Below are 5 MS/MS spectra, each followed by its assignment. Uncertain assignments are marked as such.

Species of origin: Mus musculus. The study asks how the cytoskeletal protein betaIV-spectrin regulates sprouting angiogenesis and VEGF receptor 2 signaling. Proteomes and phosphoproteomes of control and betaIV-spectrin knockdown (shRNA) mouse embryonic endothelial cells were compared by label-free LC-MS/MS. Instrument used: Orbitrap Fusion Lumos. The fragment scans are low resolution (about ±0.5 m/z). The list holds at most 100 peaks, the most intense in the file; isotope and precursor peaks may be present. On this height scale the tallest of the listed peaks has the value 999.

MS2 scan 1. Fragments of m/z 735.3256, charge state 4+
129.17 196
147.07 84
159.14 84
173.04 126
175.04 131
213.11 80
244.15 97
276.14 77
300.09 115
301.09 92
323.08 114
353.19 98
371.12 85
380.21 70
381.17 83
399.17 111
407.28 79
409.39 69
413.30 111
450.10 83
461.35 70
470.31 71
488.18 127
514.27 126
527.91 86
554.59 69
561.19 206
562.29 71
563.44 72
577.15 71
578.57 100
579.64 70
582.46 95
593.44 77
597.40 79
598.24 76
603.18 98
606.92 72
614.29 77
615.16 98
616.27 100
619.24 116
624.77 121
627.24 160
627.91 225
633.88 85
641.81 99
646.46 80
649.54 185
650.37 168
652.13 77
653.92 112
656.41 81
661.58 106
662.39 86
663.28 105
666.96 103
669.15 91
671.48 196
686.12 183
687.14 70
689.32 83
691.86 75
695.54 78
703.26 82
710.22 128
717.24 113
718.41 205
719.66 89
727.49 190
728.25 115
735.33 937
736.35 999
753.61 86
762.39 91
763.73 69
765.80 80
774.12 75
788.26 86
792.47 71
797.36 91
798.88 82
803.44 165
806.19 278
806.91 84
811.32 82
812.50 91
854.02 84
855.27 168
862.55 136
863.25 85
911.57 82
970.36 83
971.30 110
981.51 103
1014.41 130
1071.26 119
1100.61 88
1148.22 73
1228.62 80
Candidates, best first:
1. ETSVEGPGGSSELSSNS(+79.97)PESHNKPTTSR (highly likely)
2. ETSVEGPGGSSELSS(+79.97)NSPESHNKPTTSR (less likely)
Too few site-determining ions to place the modification firmly.
Calculated mass: 2937.2625 Da
Matched intensity: 11%
Protein: DNA repair protein complementing XP-C cells homolog (Xpc, P51612)
Identified fragments (first sequence):
175.04 → y1
561.19 → y5
689.32 → y6
803.44 → y7
811.32 → y14(2+)
855.27 → y15(2+)
911.57 → y16(2+)
603.18 → b6
1148.22 → y23-H3PO4(2+)
213.11 → b2-H2O
970.36 → b11-H2O or y18-H3PO4(2+)
562.29 → y5 13C

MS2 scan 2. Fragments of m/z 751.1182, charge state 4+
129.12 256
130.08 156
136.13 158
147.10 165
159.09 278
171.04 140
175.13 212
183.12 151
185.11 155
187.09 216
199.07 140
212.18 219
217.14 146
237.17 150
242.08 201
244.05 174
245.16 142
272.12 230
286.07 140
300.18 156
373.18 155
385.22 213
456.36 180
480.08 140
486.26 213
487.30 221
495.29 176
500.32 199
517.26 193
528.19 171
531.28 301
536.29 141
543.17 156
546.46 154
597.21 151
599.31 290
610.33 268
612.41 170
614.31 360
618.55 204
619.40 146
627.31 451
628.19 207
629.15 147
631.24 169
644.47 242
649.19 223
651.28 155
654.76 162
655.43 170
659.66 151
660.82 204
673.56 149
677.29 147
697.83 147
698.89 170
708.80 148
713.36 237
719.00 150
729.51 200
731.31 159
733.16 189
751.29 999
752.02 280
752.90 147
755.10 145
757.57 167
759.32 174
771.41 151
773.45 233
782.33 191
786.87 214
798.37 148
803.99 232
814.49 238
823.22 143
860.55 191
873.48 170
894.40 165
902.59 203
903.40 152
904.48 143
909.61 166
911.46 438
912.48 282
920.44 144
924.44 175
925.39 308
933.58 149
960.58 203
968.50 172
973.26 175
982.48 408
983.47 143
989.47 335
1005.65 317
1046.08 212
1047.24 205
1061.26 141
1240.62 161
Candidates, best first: no peptide assigned

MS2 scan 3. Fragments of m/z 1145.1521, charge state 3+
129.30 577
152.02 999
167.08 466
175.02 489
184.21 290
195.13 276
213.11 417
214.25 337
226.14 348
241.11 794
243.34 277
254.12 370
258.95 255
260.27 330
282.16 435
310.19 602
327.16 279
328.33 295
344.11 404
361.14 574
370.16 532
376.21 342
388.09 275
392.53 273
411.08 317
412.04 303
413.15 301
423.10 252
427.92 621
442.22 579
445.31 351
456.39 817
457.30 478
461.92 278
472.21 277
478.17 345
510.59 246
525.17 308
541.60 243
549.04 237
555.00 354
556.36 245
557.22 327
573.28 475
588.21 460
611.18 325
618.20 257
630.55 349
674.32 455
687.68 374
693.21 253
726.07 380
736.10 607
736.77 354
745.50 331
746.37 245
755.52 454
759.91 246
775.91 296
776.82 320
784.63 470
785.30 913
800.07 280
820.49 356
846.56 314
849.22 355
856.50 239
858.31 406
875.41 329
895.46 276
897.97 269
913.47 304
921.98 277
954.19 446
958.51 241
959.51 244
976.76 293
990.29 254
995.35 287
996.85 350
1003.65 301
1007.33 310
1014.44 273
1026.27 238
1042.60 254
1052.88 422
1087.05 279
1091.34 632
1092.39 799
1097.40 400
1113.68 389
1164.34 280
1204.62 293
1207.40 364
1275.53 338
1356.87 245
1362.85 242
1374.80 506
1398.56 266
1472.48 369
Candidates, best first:
1. KNTTKPETIPDMEDS(+79.97)PPVS(+79.97)DSEEQQESVR (about even)
2. KNTTKPET(+79.97)IPDMEDSPPVS(+79.97)DSEEQQESVR (less likely)
3. KNTTKPET(+79.97)IPDMEDS(+79.97)PPVSDSEEQQESVR (less likely)
4. KNTTKPETIPDMEDS(+79.97)PPVSDS(+79.97)EEQQESVR (less likely)
Too few site-determining ions to place the modification firmly.
Protein: Death-inducer obliterator 1 (Dido1, Q8C9B9)
Identified fragments (first sequence):
175.02 → y1
361.14 → y3
618.20 → y5
875.41 → y7
1091.34 → y9
1472.48 → y12
344.11 → b3
445.31 → b4
573.28 → b5
1087.05 → b28(3+)
472.21 → y4-H2O
1275.53 → y11-H3PO4
990.29 → y17-H3PO4(2+)
995.35 → b9-H2O

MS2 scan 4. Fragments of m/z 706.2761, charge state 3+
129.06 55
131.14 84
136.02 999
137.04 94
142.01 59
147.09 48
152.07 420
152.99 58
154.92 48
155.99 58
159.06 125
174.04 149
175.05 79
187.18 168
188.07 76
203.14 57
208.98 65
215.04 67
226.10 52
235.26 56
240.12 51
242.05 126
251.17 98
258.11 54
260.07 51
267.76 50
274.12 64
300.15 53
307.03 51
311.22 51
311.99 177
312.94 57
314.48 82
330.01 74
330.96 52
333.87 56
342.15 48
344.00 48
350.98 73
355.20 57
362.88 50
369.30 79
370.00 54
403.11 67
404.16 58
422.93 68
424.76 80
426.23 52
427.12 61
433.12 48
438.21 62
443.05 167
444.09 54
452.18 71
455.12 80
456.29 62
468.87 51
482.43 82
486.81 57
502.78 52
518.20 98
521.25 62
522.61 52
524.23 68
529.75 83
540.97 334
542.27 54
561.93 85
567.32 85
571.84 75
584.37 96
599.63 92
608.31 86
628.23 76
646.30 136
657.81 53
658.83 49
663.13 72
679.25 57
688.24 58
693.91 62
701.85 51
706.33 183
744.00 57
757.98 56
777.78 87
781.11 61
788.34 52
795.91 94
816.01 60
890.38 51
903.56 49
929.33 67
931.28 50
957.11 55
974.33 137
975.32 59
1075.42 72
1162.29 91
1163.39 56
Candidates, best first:
1. SATLSSTES(+79.97)TAS(+79.97)GMQDEVR (less likely)
2. SATLSS(+79.97)TESTAS(+79.97)GMQDEVR (less likely)
3. SATLS(+79.97)STESTAS(+79.97)GMQDEVR (less likely)
4. SATLSST(+79.97)ESTAS(+79.97)GMQDEVR (less likely)
Too few site-determining ions to place the modification firmly.
Protein: A-kinase anchor protein 12 (Akap12, Q9WTQ5)
Identified fragments (first sequence):
274.12 → y2
518.20 → y4
646.30 → y5
929.33 → y16(2+)
159.06 → b2
260.07 → b3
187.18 → b4(2+)
452.18 → y8-H3PO4(2+)
974.33 → y9-H3PO4
1075.42 → y10-H3PO4
242.05 → b3-H2O
355.20 → b4-H2O
131.14 → a2
975.32 → y9-H3PO4 13C

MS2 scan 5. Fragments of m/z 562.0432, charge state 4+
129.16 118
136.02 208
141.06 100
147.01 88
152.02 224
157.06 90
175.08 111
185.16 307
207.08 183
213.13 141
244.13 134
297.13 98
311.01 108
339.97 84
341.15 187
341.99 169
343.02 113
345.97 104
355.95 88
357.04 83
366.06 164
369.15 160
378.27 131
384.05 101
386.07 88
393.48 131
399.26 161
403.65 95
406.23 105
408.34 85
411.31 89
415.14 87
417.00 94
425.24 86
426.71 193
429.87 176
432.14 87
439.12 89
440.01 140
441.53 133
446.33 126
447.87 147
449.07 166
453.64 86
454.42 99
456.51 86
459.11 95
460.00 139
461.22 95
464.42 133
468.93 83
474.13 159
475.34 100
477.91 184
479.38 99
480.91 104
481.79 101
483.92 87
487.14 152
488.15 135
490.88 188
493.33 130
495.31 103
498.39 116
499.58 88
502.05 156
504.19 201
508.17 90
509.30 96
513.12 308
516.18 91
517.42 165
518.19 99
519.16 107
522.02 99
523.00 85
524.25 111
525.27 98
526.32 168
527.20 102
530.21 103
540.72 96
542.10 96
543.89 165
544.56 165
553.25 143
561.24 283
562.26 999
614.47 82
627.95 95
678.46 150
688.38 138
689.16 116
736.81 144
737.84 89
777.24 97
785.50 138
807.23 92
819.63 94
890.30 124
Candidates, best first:
1. VIPAKS(+79.97)PPPPTHNTQLGAPSR (almost certain)
Calculated mass: 2244.1416 Da
Matched intensity: 12%
Protein: Myocyte-specific enhancer factor 2D (Mef2d, Q63943)
Identified fragments:
175.08 → y1
487.14 → y5
415.14 → y8(2+)
540.72 → y10(2+)
688.38 → y13(2+)
736.81 → y14(2+)
785.50 → y15(2+)
213.13 → b2
509.30 → b5
157.06 → y1-H2O
483.92 → b10-H3PO4(2+)
185.16 → a2